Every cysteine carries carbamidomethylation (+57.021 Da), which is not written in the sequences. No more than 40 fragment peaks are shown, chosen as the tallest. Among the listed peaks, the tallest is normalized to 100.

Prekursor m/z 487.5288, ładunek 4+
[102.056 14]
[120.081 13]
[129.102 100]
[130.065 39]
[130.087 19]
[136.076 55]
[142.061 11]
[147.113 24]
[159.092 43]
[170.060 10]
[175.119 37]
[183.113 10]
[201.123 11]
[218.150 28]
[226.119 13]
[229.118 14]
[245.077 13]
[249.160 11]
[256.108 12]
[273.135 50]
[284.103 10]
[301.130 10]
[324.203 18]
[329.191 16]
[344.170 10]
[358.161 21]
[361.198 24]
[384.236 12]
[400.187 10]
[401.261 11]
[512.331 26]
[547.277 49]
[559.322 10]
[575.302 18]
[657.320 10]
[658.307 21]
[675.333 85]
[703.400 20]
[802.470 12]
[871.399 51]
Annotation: 147.11: y1, 218.15: y2, 575.30: y5, 703.40: y6, 802.47: y7, 384.24: b3, 512.33: b4, 129.10: y1-H2O, 130.09: y1-NH3, 201.12: y2-NH3, 329.19: b5-H2O++, 358.16: internal LDE, 102.06: imm E, 136.08: imm Y
Putative peptide: RINKYLDEIVKEVEAK
Certainty: 0.90
Mods: none
Molecular formula: C87H147N23O27
Monoisotopic mass: 1946.0837 Da
Error: +1.2 ppm
Share of listed intensity explained: 39%
Backbone bonds with an ion: 7 of 15
Protein's organism: Homo sapiens
Precursor neutral mass: 1946.086 Da
Stretches of unproven order: R1-N3, Y5-I9, E12-E14

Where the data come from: Sample origin: Homo sapiens. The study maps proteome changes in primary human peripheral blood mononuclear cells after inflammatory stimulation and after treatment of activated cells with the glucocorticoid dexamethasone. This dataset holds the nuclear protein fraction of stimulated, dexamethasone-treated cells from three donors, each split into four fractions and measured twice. Primary PBMCs stimulated and dexamethasone-treated; nuclear proteins extracted and fractionated into four fractions; shotgun LC-MS/MS on a Q Exactive. Recorded for this sample: material: peripheral blood mononuclear cells; treatment: inflammatory stimulation plus dexamethasone; extract: nuclear proteins; method: Q Exactive LC-MS/MS. The proteins underwent trypsin digestion. For these spectra the fragmentation method was HCD.